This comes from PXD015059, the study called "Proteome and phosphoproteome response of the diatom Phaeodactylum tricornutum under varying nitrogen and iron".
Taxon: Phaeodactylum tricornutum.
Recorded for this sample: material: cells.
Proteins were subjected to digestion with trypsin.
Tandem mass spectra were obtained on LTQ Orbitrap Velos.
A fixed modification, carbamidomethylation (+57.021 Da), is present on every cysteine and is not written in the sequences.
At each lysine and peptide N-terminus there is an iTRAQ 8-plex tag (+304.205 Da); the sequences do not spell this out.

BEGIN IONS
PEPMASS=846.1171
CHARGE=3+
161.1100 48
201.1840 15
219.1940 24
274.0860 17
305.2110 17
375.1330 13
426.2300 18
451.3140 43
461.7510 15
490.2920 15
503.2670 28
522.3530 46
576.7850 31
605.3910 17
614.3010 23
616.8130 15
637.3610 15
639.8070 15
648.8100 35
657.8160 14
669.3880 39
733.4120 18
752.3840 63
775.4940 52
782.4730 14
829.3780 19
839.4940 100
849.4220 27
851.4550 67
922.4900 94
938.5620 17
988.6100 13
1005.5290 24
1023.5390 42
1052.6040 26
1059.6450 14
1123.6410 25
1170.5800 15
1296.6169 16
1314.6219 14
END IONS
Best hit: GQFDVATM(+15.99)GSVANVGLM(+15.99)AK (near certain, 99%)
Modified residues: oxidation on M8 and oxidation on M17
Calculated monoisotopic mass: 2535.3287 Da
Error: +0.3 ppm
Share of listed intensity explained: 68%
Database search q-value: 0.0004
Source protein: Isocitrate dehydrogenase (NADP(+)) (PHATRDRAFT_45017, B7FVA8)
Residues: 468-486
Observed mass: 2535.329 Da
Interpreted peaks:
ion	m/z
cleaved tag	305.2110
y1	451.3140
b2	490.2920
y2	522.3530
y3-CH4SO	605.3910
b3	637.3610
y3	669.3880
b4	752.3840
y5-CH4SO	775.4940
y4	782.4730
y5	839.4940
b5	851.4550
b6	922.4900
y6	938.5620
y7-CH4SO	988.6100
b7-H2O	1005.5290
b7	1023.5390
y7	1052.6040
y8-CH4SO	1059.6450
y8	1123.6410
b8	1170.5800
b10-H2O	1296.6169
b10	1314.6219